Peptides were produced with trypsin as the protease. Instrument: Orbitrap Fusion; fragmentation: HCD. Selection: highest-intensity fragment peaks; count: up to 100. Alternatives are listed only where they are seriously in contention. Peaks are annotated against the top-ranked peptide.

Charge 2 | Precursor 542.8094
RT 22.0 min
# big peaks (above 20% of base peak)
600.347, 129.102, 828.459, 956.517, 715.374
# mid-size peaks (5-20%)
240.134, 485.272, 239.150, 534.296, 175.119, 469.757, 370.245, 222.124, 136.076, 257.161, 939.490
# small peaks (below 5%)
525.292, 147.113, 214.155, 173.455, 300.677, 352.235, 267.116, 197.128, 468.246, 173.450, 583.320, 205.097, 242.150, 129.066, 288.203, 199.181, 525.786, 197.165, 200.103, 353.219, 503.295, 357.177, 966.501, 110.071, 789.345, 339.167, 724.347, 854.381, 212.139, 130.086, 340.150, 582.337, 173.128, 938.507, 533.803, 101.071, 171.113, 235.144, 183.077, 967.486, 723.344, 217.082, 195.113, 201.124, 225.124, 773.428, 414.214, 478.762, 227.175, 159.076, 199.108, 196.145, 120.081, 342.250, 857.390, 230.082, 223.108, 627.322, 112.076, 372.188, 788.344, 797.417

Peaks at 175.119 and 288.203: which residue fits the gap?
A difference of 113.084 is observed; it matches leucine or isoleucine (L/I), residue mass 113.084.

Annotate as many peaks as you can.
* 175.119 = y1+ +R
* 288.203 = y2+ +I
* 503.295 = y4+ +SQ
* 600.347 = y5+ +P
* 300.677 = y5++
* 715.374 = y6+ +D
* 828.459 = y7+ +I
* 956.517 = y8+ +Q
* 478.762 = y8++
* 257.161 = b2+ +KQ
* 370.245 = b3+ +I
* 485.272 = b4+ +D
* 797.417 = b7+ +PSQ
* 582.337 = y5-H2O+
* 583.320 = y5-NH3+
* 938.507 = y8-H2O+
* 939.490 = y8-NH3+
* 469.757 = y8-H2O++
* 239.150 = b2-H2O+
* 240.134 = b2-NH3+
* 352.235 = b3-H2O+
* 353.219 = b3-NH3+
* 468.246 = b4-NH3+
* 342.250 = a3+
* 533.803 = parent-H2O++
* 534.296 = parent-NH3++
* 214.155 = internal QI-CO
* 242.150 = internal QI
* 357.177 = internal QID
* 101.071 = imm. Q

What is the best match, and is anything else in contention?
KQIDPSQIR, probability 99%

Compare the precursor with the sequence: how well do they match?
Theoretical m/z = 542.8091, thus error = +0.5 ppm.

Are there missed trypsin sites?
The peptide has 1, after K1.

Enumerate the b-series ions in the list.
b2, b3, b4 and b7.